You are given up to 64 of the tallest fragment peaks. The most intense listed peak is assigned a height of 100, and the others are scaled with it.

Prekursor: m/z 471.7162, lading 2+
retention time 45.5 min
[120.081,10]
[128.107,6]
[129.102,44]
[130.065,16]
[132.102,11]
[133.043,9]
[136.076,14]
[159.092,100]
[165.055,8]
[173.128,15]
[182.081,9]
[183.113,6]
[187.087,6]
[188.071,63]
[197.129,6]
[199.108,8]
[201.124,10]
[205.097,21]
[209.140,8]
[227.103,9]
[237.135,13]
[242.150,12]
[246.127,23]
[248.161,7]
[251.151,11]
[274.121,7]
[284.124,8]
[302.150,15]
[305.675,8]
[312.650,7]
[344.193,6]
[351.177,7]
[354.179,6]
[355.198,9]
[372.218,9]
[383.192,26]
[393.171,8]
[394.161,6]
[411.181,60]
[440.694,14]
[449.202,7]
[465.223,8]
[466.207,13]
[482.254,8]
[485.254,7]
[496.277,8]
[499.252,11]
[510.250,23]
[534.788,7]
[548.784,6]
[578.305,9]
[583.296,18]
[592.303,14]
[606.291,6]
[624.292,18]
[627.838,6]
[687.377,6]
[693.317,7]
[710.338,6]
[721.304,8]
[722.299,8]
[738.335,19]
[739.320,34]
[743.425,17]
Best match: C(+57.02)LHVNNW, low; else C(+57.02)IHVNNW, low
Mass alone cannot separate the I and L versions.
Precursor neutral mass: 941.418 Da
Identified fragments (best match): {"y1+": 205.097, "b2+": 274.121, "b3+": 411.181, "b4+": 510.250, "b5+": 624.292, "b5++": 312.650, "b6+": 738.335, "y1-H2O+": 187.087, "b3-H2O+": 393.171, "b6-NH3+": 721.304, "a1+": 133.043, "a2+": 246.127, "a4+": 482.254, "a6+": 710.338, "internal HVN": 351.177, "internal HVNN": 465.223, "immonium W": 159.092}

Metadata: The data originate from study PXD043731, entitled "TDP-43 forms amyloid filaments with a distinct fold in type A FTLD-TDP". The sample was taken from Homo sapiens. Proteins were subjected to digestion with chymotrypsin. Instrument: Orbitrap Eclipse (fragmentation by HCD).